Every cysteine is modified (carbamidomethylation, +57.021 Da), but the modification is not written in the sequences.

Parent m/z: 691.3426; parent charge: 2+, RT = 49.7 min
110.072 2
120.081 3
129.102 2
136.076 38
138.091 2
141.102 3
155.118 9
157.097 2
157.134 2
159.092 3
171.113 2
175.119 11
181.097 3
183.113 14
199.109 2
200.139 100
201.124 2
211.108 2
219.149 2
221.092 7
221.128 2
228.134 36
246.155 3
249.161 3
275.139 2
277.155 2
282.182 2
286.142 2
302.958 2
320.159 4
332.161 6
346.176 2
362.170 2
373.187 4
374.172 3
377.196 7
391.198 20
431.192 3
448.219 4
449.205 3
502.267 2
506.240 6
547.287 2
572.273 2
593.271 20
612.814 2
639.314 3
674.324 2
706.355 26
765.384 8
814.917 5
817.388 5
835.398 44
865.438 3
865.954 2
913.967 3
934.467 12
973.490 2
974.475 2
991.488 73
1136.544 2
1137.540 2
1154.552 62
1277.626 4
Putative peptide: NLYGVELSEMAR
ID confidence: confident, 99%
Modifications: none; Calculated mass: 1380.6708 Da; Error: -0.1 ppm; Matched intensity: 85%; Bond coverage: 10 of 11; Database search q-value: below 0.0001; Measured neutral mass: 1380.671 Da
Identified fragments:
m/z 175.119: y1
m/z 246.155: y2
m/z 377.196: y3
m/z 506.240: y4
m/z 593.271: y5
m/z 706.355: y6
m/z 835.398: y7
m/z 934.467: y8
m/z 991.488: y9
m/z 1154.552: y10
m/z 228.134: b2
m/z 391.198: b3
m/z 448.219: b4
m/z 547.287: b5
m/z 817.388: y7-H2O
m/z 211.108: b2-NH3
m/z 373.187: b3-H2O
m/z 374.172: b3-NH3
m/z 431.192: b4-NH3
m/z 200.139: a2
m/z 129.102: internal GV-CO
m/z 157.097: internal GV
m/z 183.113: internal LS-H2O
m/z 201.124: internal LS
m/z 221.092: internal YG
m/z 249.161: internal LY-CO
m/z 277.155: internal LY
m/z 286.142: internal GVE
m/z 320.159: internal YGV
m/z 449.205: internal YGVE
m/z 136.076: imm Y

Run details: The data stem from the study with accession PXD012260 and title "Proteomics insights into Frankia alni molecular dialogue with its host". Sample species: Frankia alni ACN14a. The sample: strain: ACN14a. Proteolysis: trypsin. Mass spectrometer used: Q Exactive.